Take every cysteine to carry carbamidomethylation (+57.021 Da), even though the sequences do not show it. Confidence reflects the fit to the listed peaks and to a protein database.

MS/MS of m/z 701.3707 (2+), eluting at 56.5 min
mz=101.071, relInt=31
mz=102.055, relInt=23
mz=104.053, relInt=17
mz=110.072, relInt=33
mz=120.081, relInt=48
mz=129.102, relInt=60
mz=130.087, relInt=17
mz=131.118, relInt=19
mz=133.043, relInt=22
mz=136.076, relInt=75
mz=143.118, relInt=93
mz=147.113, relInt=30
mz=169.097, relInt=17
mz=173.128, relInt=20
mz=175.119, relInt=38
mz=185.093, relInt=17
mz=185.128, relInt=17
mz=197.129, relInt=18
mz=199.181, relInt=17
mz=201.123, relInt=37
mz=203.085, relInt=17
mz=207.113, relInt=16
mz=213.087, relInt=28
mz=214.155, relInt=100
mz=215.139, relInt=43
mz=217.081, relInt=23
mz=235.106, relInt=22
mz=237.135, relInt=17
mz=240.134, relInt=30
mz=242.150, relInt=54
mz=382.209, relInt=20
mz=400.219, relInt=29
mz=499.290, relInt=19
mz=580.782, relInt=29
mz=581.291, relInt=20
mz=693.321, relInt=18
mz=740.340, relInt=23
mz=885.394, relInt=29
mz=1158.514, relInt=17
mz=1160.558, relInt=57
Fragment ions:
- y1, 147.113
- y1-H2O, 129.102
- y1-NH3, 130.087
- y2-NH3, 201.123
- Imm-E, 102.055
Match: TAGGAVAAAAAAAETAK
Chance of being right: 45%
Other possibilities: another sequence or form 55%
Measured neutral mass: 1400.727 Da

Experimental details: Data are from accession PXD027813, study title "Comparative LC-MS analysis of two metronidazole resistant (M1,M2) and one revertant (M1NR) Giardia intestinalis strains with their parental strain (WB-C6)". The analysed material came from Giardia lamblia ATCC 50803. The sample: material: trophozoite cells; medium: TYI-S-33; strain: WB-C6; genotype: parental, metronidazole sensitive. The proteins underwent trypsin digestion. Data were collected with HCD fragmentation on Q Exactive Plus.